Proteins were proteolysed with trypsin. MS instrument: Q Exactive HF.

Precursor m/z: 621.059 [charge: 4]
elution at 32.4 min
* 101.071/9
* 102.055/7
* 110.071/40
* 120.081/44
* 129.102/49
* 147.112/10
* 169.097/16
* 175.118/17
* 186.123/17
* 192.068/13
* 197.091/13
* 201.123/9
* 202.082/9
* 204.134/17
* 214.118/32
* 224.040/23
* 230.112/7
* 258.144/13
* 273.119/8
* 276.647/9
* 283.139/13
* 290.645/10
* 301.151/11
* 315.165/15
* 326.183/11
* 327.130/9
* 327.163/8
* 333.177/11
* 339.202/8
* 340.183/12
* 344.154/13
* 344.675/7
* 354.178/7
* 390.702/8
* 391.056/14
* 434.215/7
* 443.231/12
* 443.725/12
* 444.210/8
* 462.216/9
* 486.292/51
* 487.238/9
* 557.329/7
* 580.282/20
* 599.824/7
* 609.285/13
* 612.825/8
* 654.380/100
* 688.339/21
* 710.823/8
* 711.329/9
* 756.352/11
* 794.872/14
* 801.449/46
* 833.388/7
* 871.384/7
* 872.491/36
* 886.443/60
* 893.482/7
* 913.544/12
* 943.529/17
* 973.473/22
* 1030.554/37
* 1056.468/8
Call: GKEQHVTIPAHQVNADFFEEGK [99%]
PTMs: none | Formula: C110H165N31O35 | Share of listed intensity explained: 35% | Precursor neutral mass: 2480.207 Da | Residues whose order the peaks leave open: G1-K2, Q4-H5, P9-A10, Q12-V13, N14-A15
Labelled peaks: 101.071 imm Q, 102.055 imm E, 110.071 imm H, 120.081 imm F, 129.102 y(1)-H2O+, 147.112 y(1)+, 169.097 b(2)-NH3+, 186.123 b(2)+, 204.134 y(2)+, 290.645 b(5)++, 315.165 b(3)+, 333.177 y(3)+, 340.183 b(6)++, 390.702 b(7)++, 434.215 internal PAHQ, 444.210 y(4)-H2O+, 462.216 y(4)+, 580.282 b(5)+, 599.824 b(11)++, 609.285 y(5)+, 710.823 y(12)++, 711.329 y(12)++ iso1, 756.352 y(6)+, 794.872 y(14)++, 871.384 y(7)+, 893.482 b(8)+, 1056.468 y(9)+